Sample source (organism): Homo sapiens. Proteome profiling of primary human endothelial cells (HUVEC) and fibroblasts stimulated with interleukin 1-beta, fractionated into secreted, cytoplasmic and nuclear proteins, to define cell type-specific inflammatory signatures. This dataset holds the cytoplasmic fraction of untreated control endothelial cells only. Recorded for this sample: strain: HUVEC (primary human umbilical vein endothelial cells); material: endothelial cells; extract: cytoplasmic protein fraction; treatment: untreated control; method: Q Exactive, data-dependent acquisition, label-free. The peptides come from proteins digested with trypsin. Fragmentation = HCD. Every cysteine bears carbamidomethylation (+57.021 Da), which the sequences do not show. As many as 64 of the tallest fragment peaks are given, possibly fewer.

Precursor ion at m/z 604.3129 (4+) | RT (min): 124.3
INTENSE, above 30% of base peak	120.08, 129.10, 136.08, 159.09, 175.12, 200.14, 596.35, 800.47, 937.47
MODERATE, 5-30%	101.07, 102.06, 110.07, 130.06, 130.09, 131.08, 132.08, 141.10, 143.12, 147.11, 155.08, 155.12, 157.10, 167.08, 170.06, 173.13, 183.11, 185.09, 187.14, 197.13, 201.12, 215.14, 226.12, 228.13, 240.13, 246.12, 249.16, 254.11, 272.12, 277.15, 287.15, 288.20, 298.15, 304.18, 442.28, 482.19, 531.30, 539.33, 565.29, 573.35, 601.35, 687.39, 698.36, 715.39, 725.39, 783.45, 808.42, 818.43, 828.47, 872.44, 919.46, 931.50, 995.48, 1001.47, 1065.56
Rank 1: NLFRPSLPSSWKEM[+15.9949]EGPPGLR
How sure: 99%
Other contenders: none
Modified residues: oxidation on M14
Formula: C108H168N30O31S
Calculated monoisotopic mass: 2413.2213 Da
Precursor error: +0.5 ppm
Intensity explained: 50%
Bond coverage: 12 of 20
Protein: GDH/6PGL endoplasmic bifunctional protein (H6PD, O95479)
Position in protein: 417-437
Observed mass: 2413.222 Da
Residues the ladder does not order: N1-L2, F3-R4, P5-S6, P8-W11, E13-M14, P18-G19
Peak identities:
200.14,a(2)
120.08,F immonium
159.09,W immonium
596.35,y(6)
175.12,y(1)
800.47,a(7)
937.47,y(9)-CH4SO
442.28,y(4)
539.33,y(5)
725.39,y(7)
715.39,b(6)
808.42,y(8)-CH4SO
828.47,b(7)
1065.56,y(10)-CH4SO
687.39,a(6)
102.06,E immonium
228.13,b(2)
1001.47,y(9)
254.11,internal PSS-H2O
288.20,y(2)
698.36,b(6)-NH3
531.30,b(4)
272.12,internal PSS
565.29,y(10)++